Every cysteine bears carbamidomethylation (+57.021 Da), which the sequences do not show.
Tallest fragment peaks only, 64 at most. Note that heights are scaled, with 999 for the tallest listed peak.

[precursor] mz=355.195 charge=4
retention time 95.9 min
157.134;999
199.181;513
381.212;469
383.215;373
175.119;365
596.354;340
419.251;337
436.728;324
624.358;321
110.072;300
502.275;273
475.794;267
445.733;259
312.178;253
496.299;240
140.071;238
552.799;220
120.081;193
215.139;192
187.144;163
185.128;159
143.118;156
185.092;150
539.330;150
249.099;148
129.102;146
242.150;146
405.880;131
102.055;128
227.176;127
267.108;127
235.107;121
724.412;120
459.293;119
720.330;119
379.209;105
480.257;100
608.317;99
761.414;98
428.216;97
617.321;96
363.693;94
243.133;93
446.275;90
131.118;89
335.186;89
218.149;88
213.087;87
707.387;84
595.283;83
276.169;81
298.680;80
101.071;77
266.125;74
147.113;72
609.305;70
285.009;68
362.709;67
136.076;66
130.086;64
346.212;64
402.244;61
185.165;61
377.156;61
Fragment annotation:
175.119 → y1+ +R
312.178 → y2+ +H
383.215 → y3+ +A
496.299 → y4+ +L
624.358 → y5+ +Q
761.414 → y6+ +H
381.212 → y6++
445.733 → y7++ +E
502.275 → y8++ +L
335.186 → y8+++
552.799 → y9++ +T
617.321 → y10++ +E
185.128 → b2+ +AI
436.728 → y7-H2O++
608.317 → y10-H2O++
157.134 → a2+
187.144 → int. TL-CO
215.139 → int. TL
242.150 → int. QL
243.133 → int. IE
249.099 → int. EH-H2O
266.125 → int. HQ
267.108 → int. EH
379.209 → int. HQL
101.071 → imm(Q)
102.055 → imm(E)
110.072 → imm(H)
Candidates, best first: {"AIETLEHQLAHR": "99%"}
Modified residues: none; Molecular formula: C61H100N20O19; Share of listed intensity explained: 56%; Order taken from the database: A1-I2

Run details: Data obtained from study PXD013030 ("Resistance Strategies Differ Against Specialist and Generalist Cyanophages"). The sample: organism: Synechococcus; treatment: cyanophage infection. The digestion used trypsin. Which instrument and fragmentation? Q Exactive and HCD.